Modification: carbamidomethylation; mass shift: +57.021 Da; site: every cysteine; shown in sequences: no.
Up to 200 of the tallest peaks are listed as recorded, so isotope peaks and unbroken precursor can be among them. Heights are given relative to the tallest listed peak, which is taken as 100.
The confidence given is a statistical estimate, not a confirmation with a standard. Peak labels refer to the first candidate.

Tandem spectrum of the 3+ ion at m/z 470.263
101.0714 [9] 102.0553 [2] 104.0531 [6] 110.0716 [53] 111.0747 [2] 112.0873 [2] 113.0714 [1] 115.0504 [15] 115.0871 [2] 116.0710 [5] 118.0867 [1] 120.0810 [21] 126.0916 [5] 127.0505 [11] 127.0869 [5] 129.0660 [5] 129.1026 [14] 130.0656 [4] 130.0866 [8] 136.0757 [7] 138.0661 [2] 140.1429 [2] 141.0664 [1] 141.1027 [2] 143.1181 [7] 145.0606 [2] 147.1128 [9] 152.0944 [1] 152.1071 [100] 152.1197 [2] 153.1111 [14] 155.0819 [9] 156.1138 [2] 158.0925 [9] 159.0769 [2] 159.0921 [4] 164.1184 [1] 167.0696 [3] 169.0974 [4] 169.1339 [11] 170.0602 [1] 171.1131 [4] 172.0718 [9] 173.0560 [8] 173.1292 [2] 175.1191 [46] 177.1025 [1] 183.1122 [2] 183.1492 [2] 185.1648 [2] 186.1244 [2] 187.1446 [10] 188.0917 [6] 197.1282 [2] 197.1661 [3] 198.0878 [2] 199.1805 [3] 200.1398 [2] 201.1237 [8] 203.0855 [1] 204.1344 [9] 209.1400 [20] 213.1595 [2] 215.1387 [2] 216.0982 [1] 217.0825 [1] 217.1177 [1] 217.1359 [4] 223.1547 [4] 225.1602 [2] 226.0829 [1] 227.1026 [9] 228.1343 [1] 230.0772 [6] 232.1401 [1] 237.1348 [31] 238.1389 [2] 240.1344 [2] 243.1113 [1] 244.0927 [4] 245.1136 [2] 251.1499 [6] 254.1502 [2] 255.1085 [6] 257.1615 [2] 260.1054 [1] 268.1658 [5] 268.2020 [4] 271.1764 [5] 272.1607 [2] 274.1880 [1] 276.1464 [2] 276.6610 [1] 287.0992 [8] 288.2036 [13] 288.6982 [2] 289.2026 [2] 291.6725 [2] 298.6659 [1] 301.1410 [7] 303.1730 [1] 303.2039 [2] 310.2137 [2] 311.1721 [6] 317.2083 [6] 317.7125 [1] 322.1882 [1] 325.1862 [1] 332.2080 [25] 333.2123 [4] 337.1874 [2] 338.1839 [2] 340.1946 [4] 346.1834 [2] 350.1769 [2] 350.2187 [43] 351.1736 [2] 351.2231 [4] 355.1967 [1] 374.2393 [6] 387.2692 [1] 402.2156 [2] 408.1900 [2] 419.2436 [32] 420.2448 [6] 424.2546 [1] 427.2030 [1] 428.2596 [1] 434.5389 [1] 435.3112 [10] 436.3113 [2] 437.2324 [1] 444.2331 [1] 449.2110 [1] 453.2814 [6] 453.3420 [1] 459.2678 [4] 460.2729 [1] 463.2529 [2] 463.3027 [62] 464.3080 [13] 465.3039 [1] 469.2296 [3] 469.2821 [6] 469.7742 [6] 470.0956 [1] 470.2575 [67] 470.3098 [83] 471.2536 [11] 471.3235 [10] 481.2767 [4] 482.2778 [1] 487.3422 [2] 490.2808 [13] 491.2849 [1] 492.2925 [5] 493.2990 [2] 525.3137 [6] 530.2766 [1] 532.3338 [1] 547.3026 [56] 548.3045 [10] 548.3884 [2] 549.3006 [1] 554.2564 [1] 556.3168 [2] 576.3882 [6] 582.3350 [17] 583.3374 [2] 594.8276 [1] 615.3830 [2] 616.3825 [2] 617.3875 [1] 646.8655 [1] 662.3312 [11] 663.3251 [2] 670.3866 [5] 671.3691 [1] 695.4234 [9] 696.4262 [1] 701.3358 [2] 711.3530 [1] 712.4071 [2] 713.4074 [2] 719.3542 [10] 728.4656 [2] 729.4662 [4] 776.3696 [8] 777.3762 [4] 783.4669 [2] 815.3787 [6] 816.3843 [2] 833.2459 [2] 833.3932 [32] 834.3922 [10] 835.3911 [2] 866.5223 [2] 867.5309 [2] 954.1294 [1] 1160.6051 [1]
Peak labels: y1 (175.1191), y2 (288.2036), y3 (419.2436), y4 (490.2808), y5 (547.3026), y6 (662.3312), y7 (719.3542), y8 (776.3696), y9 (833.3932), b2 (237.1348), b3 (350.2187), b4 (463.3027), b5 (576.3882), b5++ (288.6982), b6++ (317.2083), y1-NH3 (158.0925), y2-NH3 (271.1764), y3-NH3 (402.2156), y7-H2O (701.3358), y7-H2O++ (351.1736), y9-H2O (815.3787), b3-H2O (332.2080), a2 (209.1400), a4 (435.3112), a5 (548.3884), GA-CO internal (101.0714), GG internal (115.0504), GA internal (129.0660), IG-CO internal (143.1181), GD-CO internal (145.0606), IG internal (171.1131), GGG internal (172.0718), GD internal (173.0560), VL-CO internal (185.1648), AM internal (203.0855), VL internal (213.1595), IGG internal (228.1343), GGD internal (230.0772), DGA internal (244.0927), GAM internal (260.1054), GGGD internal (287.0992), imm(M) (104.0531), imm(H) (110.0716), imm(R-NH3) (112.0873), imm(H) isotope (111.0747), b2 isotope (238.1389), b5++ isotope (289.2026), b6++ isotope (317.7125), b3-H2O isotope (333.2123), b3 isotope (351.2231), y3 isotope (420.2448), a4 isotope (436.3113), b4 isotope (464.3080), y4 isotope (491.2849), y5 isotope (548.3045), y8 isotope (777.3762), y9-H2O isotope (816.3843), y9 isotope (834.3922), y9 2nd isotope (835.3911)
Candidates, best first:
1. HVLIIGGGDGAMLR, 0.99
Mods: none; Intensity explained: 48%; Bonds covered: 12 of 13; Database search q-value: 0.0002; Order not fixed by the main ion series: H1-V2

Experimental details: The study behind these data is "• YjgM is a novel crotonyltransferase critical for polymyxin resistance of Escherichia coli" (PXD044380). Source organism: Escherichia coli. Recorded for this sample: material: whole-cell protein; genotype: wild type; extract: crotonyl-lysine peptide enrichment. The protein sample was treated with trypsin for digestion. Setup: Q Exactive, HCD.